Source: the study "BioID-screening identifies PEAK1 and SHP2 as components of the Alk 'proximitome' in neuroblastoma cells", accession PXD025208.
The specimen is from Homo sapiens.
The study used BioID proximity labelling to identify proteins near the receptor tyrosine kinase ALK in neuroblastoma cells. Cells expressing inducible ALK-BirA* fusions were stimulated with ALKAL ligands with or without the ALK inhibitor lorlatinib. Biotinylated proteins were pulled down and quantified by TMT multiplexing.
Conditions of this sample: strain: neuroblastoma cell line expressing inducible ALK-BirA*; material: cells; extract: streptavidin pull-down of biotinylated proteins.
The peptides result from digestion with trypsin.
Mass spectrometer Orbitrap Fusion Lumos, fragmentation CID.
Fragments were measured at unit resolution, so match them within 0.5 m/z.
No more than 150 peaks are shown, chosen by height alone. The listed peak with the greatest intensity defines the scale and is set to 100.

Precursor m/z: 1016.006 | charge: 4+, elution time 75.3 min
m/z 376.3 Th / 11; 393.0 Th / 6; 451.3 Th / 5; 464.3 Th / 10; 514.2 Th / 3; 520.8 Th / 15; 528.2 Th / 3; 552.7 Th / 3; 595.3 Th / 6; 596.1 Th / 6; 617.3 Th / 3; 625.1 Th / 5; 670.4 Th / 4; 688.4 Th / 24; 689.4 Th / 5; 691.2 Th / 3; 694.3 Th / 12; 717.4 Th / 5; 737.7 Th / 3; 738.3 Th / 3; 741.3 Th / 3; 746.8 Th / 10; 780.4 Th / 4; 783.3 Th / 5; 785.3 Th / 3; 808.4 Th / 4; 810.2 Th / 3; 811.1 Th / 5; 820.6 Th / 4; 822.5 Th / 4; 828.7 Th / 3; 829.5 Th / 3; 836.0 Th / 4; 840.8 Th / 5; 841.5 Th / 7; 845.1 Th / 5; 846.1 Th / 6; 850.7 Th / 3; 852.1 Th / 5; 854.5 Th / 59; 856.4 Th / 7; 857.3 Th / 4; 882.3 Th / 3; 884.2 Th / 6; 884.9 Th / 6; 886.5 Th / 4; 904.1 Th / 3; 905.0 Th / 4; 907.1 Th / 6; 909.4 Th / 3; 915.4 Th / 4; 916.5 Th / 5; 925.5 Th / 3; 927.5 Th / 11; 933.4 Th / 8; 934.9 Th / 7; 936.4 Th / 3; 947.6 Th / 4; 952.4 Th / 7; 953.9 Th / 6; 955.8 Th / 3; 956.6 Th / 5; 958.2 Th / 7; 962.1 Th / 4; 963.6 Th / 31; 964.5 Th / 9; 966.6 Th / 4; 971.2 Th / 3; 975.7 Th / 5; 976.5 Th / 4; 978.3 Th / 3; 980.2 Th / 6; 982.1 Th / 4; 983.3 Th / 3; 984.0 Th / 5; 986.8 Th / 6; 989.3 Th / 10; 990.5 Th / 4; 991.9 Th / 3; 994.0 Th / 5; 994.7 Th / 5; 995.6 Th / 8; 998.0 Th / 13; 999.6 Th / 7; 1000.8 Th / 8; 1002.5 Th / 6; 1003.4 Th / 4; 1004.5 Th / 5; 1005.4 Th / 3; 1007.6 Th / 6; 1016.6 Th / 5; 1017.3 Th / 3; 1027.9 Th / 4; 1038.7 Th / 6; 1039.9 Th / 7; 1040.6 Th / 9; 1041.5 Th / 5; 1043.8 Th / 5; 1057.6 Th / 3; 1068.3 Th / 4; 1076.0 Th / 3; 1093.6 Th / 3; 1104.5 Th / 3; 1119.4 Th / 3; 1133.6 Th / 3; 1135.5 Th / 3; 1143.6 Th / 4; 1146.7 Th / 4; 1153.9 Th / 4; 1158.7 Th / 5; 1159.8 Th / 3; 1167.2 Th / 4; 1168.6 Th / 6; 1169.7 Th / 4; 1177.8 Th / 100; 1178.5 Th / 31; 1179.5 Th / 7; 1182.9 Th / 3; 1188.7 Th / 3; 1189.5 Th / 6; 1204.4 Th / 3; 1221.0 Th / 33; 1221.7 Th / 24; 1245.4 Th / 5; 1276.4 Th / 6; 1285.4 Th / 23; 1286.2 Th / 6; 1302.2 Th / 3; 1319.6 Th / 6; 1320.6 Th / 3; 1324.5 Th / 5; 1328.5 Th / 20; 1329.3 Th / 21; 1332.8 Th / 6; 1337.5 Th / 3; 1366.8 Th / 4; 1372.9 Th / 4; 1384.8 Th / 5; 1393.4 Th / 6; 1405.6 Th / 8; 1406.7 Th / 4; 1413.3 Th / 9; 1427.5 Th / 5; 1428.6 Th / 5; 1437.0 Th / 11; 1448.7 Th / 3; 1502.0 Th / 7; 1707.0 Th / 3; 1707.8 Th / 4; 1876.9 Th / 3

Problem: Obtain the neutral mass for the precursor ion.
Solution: The neutral mass is 4059.995 Da, from (m/z − 1.00728) × 4.

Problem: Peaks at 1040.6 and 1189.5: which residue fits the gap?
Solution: With a residue mass of 149.0, cysteine (C) with methylthio (MMTS) blocking matches the gap of 148.9.

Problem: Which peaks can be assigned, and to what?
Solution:
y1 +K[+304.2071] 451.3
y8 1104.5
y17²⁺ 963.6
y21²⁺ 1177.8
y22²⁺ +S 1221.0
y23²⁺ +Q 1285.4
y26²⁺ +SES 1437.0
b1 +[+304.2071]-A 376.3
b4 +PGS 617.3
b5 +A 688.4
b6 +P 785.3
b7 +A 856.4
b8 +A 927.5
b8²⁺ 464.3
b9 +L 1040.6
b9²⁺ 520.8
b10 +C[+45.9877] 1189.5
b13²⁺ +SES 746.8
b15 +QS 1707.8
b15²⁺ 854.5
b25²⁺ or y24²⁺ 1328.5
b5+i 689.4
b7+i 857.3
b9+i 1041.5

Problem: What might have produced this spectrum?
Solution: [+304.2071]-APGSAPAALC[+45.9877]SESQSPAFLGTSSSTLTSSPHSGTSK[+304.2071]
Certainty: 0.99